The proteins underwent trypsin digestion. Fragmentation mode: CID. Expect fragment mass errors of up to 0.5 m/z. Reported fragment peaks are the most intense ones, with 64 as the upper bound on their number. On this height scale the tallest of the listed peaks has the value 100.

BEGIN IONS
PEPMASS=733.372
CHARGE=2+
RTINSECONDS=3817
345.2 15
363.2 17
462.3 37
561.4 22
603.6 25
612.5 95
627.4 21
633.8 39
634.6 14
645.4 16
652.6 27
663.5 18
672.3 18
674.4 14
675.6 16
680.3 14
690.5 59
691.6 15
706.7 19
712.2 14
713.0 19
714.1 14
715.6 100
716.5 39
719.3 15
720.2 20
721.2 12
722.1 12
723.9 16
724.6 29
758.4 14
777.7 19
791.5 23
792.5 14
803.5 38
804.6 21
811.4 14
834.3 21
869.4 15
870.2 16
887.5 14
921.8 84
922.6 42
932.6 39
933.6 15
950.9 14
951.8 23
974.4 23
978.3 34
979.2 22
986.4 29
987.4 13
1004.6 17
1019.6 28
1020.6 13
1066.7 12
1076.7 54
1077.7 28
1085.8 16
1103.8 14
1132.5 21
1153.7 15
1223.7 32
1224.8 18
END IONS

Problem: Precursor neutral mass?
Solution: The value is 1464.729 Da, the product of (m/z − 1.00728) and 2.

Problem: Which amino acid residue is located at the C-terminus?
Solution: K, lysine.

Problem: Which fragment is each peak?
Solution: 363.2 y3, 462.3 y4, 561.4 y5, 690.5 y6, 803.5 y7, 932.6 y8, 1019.6 y9, 1076.7 y10, 1223.7 y11, 612.5 y11²⁺, 663.5 b6, 1004.6 b9, 345.2 y3-H2O, 645.4 b6-H2O, 758.4 b7-H2O, 887.5 b8-H2O, 724.6 precursor-H2O²⁺, 691.6 y6 13C, 804.6 y7 13C, 933.6 y8 13C, 1020.6 y9 13C, 1077.7 y10 13C, 1224.8 y11 13C

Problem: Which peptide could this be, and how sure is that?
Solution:
1) ELFGSEIEVVESK | almost certain, 99%